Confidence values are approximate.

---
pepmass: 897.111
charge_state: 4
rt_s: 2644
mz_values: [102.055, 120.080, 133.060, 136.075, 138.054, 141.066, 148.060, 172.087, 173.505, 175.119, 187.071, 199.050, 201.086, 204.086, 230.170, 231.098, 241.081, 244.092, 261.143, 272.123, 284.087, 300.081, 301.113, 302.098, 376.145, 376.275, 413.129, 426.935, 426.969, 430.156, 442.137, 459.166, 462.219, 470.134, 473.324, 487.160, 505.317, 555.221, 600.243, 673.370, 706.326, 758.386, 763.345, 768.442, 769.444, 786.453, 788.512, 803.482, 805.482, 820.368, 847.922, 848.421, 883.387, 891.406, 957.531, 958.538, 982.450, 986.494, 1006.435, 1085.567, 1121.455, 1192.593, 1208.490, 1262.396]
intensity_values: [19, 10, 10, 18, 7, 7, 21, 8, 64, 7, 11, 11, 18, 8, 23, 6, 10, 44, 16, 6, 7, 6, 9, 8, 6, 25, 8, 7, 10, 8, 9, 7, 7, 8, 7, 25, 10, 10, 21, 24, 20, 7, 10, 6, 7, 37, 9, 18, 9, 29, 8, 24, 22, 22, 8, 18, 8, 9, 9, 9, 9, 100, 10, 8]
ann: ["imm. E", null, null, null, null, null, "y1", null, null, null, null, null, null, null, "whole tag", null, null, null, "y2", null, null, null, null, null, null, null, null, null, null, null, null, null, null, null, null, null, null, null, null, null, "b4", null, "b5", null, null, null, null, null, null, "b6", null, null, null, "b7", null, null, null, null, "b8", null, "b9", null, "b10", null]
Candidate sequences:
  [+229.1629]-MESEGGADDSAEEGDLLDDDDNEDRGDDQLE	90%
Modifications: a TMT 6/10/11-plex tag on the N-terminus
Formula: C136[13C]4H214N37[15N]O70S
Monoisotopic mass: 3584.4179 Da
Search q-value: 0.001
From protein: Heterogeneous nuclear ribonucleoproteins C1/C2 (HNRNPC, P07910)
Species: Homo sapiens
Peptide ends: one end was not made by the enzyme

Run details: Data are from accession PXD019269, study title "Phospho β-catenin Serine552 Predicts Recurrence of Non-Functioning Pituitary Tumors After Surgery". Species: Homo sapiens. Experimental condition: material: pituitary tumour tissue; clinical group: non-functioning pituitary tumour; extract: TiO2 phosphopeptide enrichment; tmt channels: non-invasive/non-recurrent (126), invasive (127, 129), recurrent (130); fraction: bRPLC fraction 8. Proteolysis: trypsin. Instrument and fragmentation method: LTQ Orbitrap, HCD.